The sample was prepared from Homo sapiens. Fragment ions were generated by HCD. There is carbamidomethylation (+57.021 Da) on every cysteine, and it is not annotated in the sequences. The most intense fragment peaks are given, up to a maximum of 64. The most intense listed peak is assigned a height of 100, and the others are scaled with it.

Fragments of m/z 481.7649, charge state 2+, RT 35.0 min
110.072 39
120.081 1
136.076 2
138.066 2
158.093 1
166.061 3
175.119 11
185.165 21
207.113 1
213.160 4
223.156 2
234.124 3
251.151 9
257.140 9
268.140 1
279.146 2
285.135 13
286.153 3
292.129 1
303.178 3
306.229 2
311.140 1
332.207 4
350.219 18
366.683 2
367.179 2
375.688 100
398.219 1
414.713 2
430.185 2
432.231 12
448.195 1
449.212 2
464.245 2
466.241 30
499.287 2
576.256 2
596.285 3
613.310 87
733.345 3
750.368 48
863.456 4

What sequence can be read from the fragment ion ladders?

A precursor at m/z 481.7649 with charge 2+ means a neutral mass of 961.515 Da.

The y ions, taken from the C-terminus, build up from water plus a proton (19.018):
y1 175.119: +156.101 = R
y2 303.178: +128.059 = Q
y3 466.241: +163.063 = Y
y4 613.310: +147.069 = F
y5 750.368: +137.058 = H
y6 863.456: +113.088 = L/I
Going from the last y ion to the whole peptide (MH+): 99.07 = V

We read the b series from the N-terminus, starting from a proton (1.007):
b2 213.160: +212.153 = tentatively L/I + V, order unknown
b3 350.219: +137.059 = H

Match: VLHFYQR, calculated mass 961.513 Da. Note that the steps do not separate L from I.

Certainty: very high
Explained peaks: 110.072 is imm. H | 120.081 is imm. F | 136.076 is imm. Y | 158.093 is y1-NH3 | 175.119 is y1 | 185.165 is a2 | 213.160 is b2 | 223.156 is internal LH-CO | 251.151 is internal LH | 257.140 is internal HF-CO | 285.135 is internal HF | 286.153 is y2-NH3 | 292.129 is internal YQ | 303.178 is y2 | 311.140 is internal FY | 332.207 is b3-H2O | 350.219 is b3 | 367.179 is y5-NH3++ | 375.688 is y5++ | 398.219 is internal LHF | 432.231 is y6++ | 448.195 is internal HFY | 449.212 is y3-NH3 | 466.241 is y3 | 576.256 is internal HFYQ | 596.285 is y4-NH3 | 613.310 is y4 | 733.345 is y5-NH3 | 750.368 is y5 | 863.456 is y6